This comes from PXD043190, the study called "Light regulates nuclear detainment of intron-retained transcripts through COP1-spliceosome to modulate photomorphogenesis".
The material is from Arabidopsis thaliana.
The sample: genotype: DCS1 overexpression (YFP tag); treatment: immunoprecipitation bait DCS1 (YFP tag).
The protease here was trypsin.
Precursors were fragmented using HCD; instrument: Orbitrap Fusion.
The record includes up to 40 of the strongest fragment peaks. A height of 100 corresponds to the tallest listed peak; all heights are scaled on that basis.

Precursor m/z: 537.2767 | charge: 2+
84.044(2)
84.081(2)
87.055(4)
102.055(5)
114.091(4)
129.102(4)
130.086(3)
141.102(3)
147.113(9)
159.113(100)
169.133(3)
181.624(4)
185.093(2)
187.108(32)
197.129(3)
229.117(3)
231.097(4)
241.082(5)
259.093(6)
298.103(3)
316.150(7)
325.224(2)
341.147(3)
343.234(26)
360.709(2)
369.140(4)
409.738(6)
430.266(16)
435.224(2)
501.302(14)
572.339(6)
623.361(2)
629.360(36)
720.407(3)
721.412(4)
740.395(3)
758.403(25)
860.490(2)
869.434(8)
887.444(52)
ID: SVEEGAASPVK
How sure: 0.99
Mods: none; Monoisotopic mass: 1072.5401 Da; Precursor mass error: -1.1 ppm; Explained intensity: 90%; Cleavages seen: 8 of 10; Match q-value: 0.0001; Precursor neutral mass: 1072.539 Da; Specificity: one end was not made by the enzyme
Fragment ions: y1 = 147.113, y3 = 343.234, y4 = 430.266, y5 = 501.302, y6 = 572.339, y7 = 629.360, y8 = 758.403, y9 = 887.444, b2 = 187.108, b3 = 316.150, y1-H2O = 129.102, y1-NH3 = 130.086, y3-H2O = 325.224, y8-H2O = 740.395, y9-H2O = 869.434, y9-H2O(2+) = 435.224, a2 = 159.113, int(PV-CO) = 169.133, int(SP) = 185.093, int(PV) = 197.129, int(VE) = 229.117, int(EE-CO) = 231.097, int(EE-H2O) = 241.082, int(EE) = 259.093, imm E-H2O = 84.044, imm K-NH3 = 84.081, imm E = 102.055